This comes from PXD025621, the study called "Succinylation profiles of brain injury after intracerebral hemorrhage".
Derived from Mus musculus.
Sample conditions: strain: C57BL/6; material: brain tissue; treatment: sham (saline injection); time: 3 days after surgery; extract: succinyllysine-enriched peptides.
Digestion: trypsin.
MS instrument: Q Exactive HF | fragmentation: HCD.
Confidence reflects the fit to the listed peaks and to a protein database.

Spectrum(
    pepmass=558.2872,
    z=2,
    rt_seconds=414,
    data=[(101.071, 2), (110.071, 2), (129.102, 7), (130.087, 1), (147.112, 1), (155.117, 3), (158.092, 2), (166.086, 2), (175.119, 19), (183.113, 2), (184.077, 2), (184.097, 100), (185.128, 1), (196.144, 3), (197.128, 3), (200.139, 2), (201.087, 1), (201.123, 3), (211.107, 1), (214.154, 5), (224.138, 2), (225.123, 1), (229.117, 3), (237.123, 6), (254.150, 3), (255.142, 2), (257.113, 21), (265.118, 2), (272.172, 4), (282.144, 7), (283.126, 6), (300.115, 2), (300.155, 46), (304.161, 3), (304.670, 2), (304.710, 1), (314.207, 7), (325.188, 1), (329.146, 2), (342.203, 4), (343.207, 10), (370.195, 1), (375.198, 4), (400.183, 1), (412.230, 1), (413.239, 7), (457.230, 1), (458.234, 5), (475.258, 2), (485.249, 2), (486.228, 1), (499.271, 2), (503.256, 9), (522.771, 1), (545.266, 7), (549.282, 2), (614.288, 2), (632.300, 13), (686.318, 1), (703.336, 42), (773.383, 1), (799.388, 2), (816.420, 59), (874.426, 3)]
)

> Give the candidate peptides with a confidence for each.
AK(+100.02)LAEQAER (0.99)

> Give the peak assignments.
175.119 y1, 304.161 y2, 375.198 y3, 503.256 y4, 632.300 y5, 703.336 y6, 816.420 y7, 522.771 y8++, 300.155 b2, 413.239 b3, 158.092 y1-NH3, 485.249 y4-H2O, 486.228 y4-NH3, 614.288 y5-H2O, 799.388 y7-NH3, 282.144 b2-H2O, 283.126 b2-NH3, 549.282 precursor-H2O++, 185.128 int(LA), 201.087 int(AE), 314.207 int(K(+100.02)L-CO), 329.146 int(AEQ), 342.203 int(K(+100.02)L), 400.183 int(AEQA), 101.071 imm. Q

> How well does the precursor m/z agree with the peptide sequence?
The m/z should be 558.2882 in theory, so the error is -1.8 ppm.

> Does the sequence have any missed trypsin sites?
No site was missed.

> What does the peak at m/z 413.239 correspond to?
Identity of m/z 413.239: b3 - the first 3 residues (AKL), charge 1+.